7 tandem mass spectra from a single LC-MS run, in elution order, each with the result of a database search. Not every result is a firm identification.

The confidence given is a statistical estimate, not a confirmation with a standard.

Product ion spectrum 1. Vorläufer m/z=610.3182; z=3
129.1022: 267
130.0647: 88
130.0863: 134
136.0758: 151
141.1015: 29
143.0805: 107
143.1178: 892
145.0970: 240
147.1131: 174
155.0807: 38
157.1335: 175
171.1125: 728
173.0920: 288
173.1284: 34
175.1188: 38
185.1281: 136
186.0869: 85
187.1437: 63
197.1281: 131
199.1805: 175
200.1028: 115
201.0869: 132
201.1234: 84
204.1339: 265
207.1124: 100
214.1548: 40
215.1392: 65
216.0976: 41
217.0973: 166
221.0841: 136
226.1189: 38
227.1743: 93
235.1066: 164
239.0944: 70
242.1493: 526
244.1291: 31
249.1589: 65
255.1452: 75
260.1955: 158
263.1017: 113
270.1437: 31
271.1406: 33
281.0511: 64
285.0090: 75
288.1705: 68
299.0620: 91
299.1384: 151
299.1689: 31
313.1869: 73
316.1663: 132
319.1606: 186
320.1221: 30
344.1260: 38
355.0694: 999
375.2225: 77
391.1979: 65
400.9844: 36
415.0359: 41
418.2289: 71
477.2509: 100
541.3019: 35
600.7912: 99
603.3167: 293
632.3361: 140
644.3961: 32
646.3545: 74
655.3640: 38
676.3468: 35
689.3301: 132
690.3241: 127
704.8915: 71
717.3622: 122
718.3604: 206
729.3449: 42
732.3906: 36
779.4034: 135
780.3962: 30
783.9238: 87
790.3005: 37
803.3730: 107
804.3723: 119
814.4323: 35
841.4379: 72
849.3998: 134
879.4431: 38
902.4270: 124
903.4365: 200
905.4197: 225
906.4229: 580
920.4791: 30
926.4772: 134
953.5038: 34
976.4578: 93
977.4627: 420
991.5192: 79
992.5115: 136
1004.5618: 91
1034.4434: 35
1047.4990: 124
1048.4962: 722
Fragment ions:
m/z 147.1131: y1
m/z 204.1339: y2
m/z 319.1606: y3
m/z 418.2289: y4
m/z 644.3961: y6
m/z 953.5038: y9
m/z 477.2509: y9 2+
m/z 541.3019: y10 2+
m/z 655.3640: y12 2+
m/z 704.8915: y13 2+
m/z 783.9238: y15 2+
m/z 841.4379: y16 2+
m/z 263.1017: b2
m/z 320.1221: b3
m/z 1048.4962: b10
m/z 129.1022: y1-H2O
m/z 130.0863: y1-NH3
m/z 646.3545: y12-H2O 2+
m/z 235.1066: a2
Best hit: FDGTVEVKDGHLIVN[Deamidated]GK [99%]

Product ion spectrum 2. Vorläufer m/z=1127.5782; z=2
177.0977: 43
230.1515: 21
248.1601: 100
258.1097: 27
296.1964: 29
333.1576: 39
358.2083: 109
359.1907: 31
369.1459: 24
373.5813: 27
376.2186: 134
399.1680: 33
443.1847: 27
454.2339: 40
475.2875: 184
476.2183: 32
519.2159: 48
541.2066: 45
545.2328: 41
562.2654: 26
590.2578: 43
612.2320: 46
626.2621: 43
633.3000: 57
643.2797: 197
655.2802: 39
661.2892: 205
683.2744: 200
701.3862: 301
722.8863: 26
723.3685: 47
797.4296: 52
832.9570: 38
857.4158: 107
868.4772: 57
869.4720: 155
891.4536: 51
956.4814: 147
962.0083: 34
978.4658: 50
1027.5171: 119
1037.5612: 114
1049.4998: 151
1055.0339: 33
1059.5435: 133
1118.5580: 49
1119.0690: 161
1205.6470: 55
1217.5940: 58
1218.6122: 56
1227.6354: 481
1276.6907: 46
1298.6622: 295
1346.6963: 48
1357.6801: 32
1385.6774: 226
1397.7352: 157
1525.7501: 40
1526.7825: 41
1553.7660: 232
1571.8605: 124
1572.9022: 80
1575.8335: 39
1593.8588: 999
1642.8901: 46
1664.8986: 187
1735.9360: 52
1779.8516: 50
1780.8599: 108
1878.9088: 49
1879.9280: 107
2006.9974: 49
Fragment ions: -
Best hit: unknown

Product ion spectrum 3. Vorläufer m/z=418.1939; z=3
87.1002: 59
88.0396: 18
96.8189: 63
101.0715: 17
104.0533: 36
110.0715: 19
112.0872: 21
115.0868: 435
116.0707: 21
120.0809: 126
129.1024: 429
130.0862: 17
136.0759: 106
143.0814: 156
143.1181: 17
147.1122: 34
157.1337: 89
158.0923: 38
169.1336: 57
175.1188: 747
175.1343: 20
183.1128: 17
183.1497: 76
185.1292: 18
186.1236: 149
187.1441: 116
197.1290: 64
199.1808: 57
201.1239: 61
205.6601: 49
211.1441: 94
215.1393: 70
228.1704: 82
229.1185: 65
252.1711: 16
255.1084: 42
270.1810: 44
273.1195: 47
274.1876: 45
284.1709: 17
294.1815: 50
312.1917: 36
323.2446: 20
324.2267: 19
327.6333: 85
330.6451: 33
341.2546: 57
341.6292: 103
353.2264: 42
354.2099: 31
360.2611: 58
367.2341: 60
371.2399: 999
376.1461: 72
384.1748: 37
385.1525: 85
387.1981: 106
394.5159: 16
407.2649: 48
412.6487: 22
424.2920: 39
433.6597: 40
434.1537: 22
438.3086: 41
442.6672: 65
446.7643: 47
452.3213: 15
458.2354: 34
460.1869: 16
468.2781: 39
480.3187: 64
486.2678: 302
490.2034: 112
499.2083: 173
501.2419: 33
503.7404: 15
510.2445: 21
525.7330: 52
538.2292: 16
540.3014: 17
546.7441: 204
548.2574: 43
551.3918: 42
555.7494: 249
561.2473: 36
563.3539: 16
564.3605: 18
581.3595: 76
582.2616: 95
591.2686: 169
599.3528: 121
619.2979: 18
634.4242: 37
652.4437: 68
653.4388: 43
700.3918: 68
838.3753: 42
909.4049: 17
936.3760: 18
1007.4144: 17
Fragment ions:
m/z 175.1188: y1
m/z 387.1981: y3
m/z 458.2354: y4
m/z 442.6672: y7 2+
m/z 499.2083: y8 2+
m/z 555.7494: y9 2+
m/z 591.2686: y10 2+
m/z 394.5159: y10 3+
m/z 143.0814: b2
m/z 158.0923: y1-NH3
m/z 273.1195: y2-NH3
m/z 433.6597: y7-H2O 2+
m/z 434.1537: y7-NH3 2+
m/z 490.2034: y8-H2O 2+
m/z 546.7441: y9-H2O 2+
m/z 582.2616: y10-H2O 2+
m/z 115.0868: a2
m/z 228.1704: a3
m/z 88.0396: imm. D
m/z 112.0872: imm. R-NH3
Best hit: AALIDC[Carbamidomethyl]LAPDR with a calcium ion in place of two protons (+37.947 Da); the site is not settled [90%]

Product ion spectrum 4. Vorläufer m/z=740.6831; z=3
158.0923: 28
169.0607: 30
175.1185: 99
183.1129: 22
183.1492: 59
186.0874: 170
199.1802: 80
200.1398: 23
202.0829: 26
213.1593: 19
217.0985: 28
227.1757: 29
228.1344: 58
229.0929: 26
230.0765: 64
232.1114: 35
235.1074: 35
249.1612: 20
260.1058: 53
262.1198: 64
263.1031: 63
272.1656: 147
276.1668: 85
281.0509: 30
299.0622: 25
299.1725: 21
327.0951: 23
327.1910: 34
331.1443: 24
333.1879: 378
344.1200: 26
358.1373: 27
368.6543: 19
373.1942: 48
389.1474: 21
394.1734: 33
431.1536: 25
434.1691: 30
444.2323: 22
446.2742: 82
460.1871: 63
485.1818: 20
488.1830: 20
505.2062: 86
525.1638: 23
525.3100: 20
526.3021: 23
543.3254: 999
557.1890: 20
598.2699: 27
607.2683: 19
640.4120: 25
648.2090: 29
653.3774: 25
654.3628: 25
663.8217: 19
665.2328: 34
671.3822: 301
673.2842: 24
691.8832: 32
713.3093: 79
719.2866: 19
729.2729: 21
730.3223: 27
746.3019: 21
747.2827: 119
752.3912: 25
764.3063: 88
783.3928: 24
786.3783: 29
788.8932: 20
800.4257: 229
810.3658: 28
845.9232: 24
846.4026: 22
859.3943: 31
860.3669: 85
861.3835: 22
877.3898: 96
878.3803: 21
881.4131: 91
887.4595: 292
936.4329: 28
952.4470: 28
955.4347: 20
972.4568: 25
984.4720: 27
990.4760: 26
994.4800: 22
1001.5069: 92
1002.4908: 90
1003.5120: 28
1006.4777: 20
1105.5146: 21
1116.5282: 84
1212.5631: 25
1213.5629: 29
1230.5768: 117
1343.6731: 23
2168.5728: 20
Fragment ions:
m/z 175.1185: y1
m/z 276.1668: y2
m/z 333.1879: y3
m/z 446.2742: y4
m/z 543.3254: y5
m/z 272.1656: y5 2+
m/z 671.3822: y6
m/z 800.4257: y7
m/z 887.4595: y8
m/z 444.2323: y8 2+
m/z 1001.5069: y9
m/z 1116.5282: y10
m/z 1230.5768: y11
m/z 1343.6731: y12
m/z 263.1031: b2
m/z 434.1691: b4
m/z 505.2062: b5
m/z 665.2328: b6
m/z 764.3063: b7
m/z 877.3898: b8
m/z 990.4760: b9
m/z 158.0923: y1-NH3
m/z 525.3100: y5-H2O
m/z 526.3021: y5-NH3
m/z 653.3774: y6-H2O
m/z 654.3628: y6-NH3
m/z 327.1910: y6-H2O 2+
m/z 783.3928: y7-NH3
m/z 984.4720: y9-NH3
m/z 1212.5631: y11-H2O
m/z 1213.5629: y11-NH3
m/z 607.2683: y11-NH3 2+
m/z 663.8217: y12-NH3 2+
m/z 488.1830: b5-NH3
m/z 648.2090: b6-NH3
m/z 746.3019: b7-H2O
m/z 747.2827: b7-NH3
m/z 860.3669: b8-NH3
m/z 972.4568: b9-H2O
m/z 235.1074: a2
m/z 186.0874: internal NA
m/z 199.1802: internal LL-CO
m/z 200.1398: internal LN-CO
m/z 202.0829: internal NS
m/z 213.1593: internal VL
m/z 227.1757: internal LL
m/z 228.1344: internal LN
m/z 230.0765: internal NN[Deamidated]
m/z 232.1114: internal C[Carbamidomethyl]V-CO
m/z 260.1058: internal C[Carbamidomethyl]V
m/z 331.1443: internal AC[Carbamidomethyl]V
m/z 344.1200: internal NN[Deamidated]N
m/z 358.1373: internal DGNA
m/z 373.1942: internal C[Carbamidomethyl]VL
m/z 431.1536: internal NN[Deamidated]NS
Best hit: FDGNAC[Carbamidomethyl]VLLNN[Deamidated]NSEQPIGTR [55%]; FDGNAC[Carbamidomethyl]VLLNNN[Deamidated]SEQPIGTR [35%]
Positional isomers that this scan does not fully resolve.

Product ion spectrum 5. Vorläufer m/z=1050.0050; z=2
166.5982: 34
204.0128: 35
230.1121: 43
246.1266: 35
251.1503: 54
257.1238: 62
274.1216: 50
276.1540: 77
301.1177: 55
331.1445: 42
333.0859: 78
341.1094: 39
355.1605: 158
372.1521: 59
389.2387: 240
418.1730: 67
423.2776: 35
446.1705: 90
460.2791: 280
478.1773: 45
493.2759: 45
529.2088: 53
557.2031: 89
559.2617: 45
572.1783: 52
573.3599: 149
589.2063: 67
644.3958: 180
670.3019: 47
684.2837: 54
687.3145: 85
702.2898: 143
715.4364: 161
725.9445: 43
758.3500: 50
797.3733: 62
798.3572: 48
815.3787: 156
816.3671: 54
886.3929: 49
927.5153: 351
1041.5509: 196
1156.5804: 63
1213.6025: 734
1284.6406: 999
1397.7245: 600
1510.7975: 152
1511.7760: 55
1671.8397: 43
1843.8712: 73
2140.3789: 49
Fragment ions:
m/z 276.1540: y2
m/z 389.2387: y3
m/z 460.2791: y4
m/z 573.3599: y5
m/z 644.3958: y6
m/z 715.4364: y7
m/z 927.5153: y9
m/z 1041.5509: y10
m/z 1156.5804: y11
m/z 1213.6025: y12
m/z 1284.6406: y13
m/z 1397.7245: y14
m/z 1510.7975: y15
m/z 257.1238: b3
m/z 372.1521: b4
m/z 589.2063: b6
m/z 702.2898: b7
m/z 815.3787: b8
m/z 886.3929: b9
m/z 572.1783: b6-NH3
m/z 684.2837: b7-H2O
m/z 797.3733: b8-H2O
m/z 798.3572: b8-NH3
m/z 246.1266: internal C[Carbamidomethyl]I-CO
m/z 274.1216: internal C[Carbamidomethyl]I
m/z 331.1445: internal GC[Carbamidomethyl]I
m/z 333.0859: internal N[Deamidated]GC[Carbamidomethyl]
m/z 355.1605: internal PDAA
m/z 446.1705: internal N[Deamidated]GC[Carbamidomethyl]I
Best hit: GAQN[Deamidated]GC[Carbamidomethyl]IIAGDNPDAALALEK [99%]

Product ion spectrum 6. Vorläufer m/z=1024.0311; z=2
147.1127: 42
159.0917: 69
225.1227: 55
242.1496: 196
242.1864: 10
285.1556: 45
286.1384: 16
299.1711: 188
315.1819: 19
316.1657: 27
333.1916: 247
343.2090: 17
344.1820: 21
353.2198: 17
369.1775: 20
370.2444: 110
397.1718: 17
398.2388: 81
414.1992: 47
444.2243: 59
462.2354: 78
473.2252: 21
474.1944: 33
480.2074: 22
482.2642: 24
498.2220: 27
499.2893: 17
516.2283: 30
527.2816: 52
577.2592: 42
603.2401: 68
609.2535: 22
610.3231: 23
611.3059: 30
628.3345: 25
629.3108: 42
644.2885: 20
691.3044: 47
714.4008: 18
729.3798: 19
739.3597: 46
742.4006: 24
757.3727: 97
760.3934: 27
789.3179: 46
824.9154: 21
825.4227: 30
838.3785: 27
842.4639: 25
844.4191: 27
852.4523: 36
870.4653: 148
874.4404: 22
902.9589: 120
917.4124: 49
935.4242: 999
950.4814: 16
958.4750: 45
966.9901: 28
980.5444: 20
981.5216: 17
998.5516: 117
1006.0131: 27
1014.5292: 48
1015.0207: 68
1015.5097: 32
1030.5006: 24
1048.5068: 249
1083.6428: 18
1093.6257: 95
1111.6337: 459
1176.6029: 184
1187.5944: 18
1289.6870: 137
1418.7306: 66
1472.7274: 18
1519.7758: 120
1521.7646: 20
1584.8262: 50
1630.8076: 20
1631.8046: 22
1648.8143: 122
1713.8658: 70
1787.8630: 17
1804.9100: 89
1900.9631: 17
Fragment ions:
m/z 147.1127: y1
m/z 333.1916: y2
m/z 462.2354: y3
m/z 577.2592: y4
m/z 691.3044: y5
m/z 838.3785: y6
m/z 935.4242: y7
m/z 1048.5068: y8
m/z 1176.6029: y9
m/z 1289.6870: y10
m/z 1418.7306: y11
m/z 1519.7758: y12
m/z 760.3934: y12 2+
m/z 1648.8143: y13
m/z 824.9154: y13 2+
m/z 874.4404: y14 2+
m/z 1804.9100: y15
m/z 902.9589: y15 2+
m/z 966.9901: y16 2+
m/z 242.1496: b2
m/z 299.1711: b3
m/z 398.2388: b4
m/z 527.2816: b5
m/z 628.3345: b6
m/z 757.3727: b7
m/z 998.5516: b9
m/z 1111.6337: b10
m/z 1584.8262: b14
m/z 1713.8658: b15
m/z 950.4814: b16 2+
m/z 315.1819: y2-H2O
m/z 316.1657: y2-NH3
m/z 444.2243: y3-H2O
m/z 917.4124: y7-H2O
m/z 1030.5006: y8-H2O
m/z 1630.8076: y13-H2O
m/z 1631.8046: y13-NH3
m/z 958.4750: y16-NH3 2+
m/z 225.1227: b2-NH3
m/z 610.3231: b6-H2O
m/z 611.3059: b6-NH3
m/z 739.3597: b7-H2O
m/z 852.4523: b8-H2O
m/z 980.5444: b9-H2O
m/z 981.5216: b9-NH3
m/z 1093.6257: b10-H2O
m/z 370.2444: a4
m/z 499.2893: a5
m/z 729.3798: a7
m/z 1083.6428: a10
m/z 1014.5292: p-H2O 2+
m/z 1015.0207: p-NH3 2+
m/z 242.1864: internal LK
m/z 285.1556: internal QGV
m/z 286.1384: internal GVE
m/z 344.1820: internal TEL
m/z 414.1992: internal QGVE
m/z 473.2252: internal ETEL
m/z 474.1944: internal PFND
m/z 603.2401: internal PFNDE
m/z 789.3179: internal PFNDEW
m/z 159.0917: imm. W
m/z 825.4227: y13 2+ iso1
Best hit: IQGVETELKIPFNDEWK via the M+1 peak [99%]

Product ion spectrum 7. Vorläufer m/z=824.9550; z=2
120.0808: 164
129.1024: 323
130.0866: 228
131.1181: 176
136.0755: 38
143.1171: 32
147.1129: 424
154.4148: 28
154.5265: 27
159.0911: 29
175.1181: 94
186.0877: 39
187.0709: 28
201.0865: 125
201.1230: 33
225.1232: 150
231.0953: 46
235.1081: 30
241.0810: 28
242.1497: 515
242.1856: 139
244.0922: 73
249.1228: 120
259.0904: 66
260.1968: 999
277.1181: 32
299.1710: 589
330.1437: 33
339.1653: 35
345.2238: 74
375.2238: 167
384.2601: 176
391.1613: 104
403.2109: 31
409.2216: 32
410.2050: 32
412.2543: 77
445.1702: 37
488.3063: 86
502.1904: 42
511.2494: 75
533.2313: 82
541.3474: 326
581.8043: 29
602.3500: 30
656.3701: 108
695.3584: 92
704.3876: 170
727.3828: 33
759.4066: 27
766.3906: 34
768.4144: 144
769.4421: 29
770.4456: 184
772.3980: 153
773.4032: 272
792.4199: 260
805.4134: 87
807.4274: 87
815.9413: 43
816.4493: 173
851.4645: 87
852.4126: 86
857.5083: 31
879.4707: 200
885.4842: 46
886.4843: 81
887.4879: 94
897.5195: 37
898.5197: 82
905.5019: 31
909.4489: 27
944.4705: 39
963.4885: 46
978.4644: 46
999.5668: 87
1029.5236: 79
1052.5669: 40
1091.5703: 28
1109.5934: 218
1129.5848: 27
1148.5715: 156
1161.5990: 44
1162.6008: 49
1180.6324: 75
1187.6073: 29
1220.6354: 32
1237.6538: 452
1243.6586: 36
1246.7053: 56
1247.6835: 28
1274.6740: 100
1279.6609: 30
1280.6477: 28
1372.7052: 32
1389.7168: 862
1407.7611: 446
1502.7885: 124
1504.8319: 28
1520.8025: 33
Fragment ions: -
Best hit: no confident match

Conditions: Taxonomy: Escherichia coli. Benchmark for protein-based stable isotope probing (Protein-SIP) algorithms. Escherichia coli was grown to near-complete labeling on M9 glucose in which 1% or 10% of the glucose was single-carbon (13C2) or fully labeled (13C1-6) 13C glucose, in triplicate cultures. Labeled cells were then mixed with unlabeled cells at fixed ratios (50% to 99% unlabeled) to test quantification of partial labeling. The sample: strain: K-12; material: cell pellet; medium: M9 minimal medium with glucose. Digestion of the proteins employed trypsin. Mass spectrometer: Q Exactive Plus. Fragmentation method: HCD.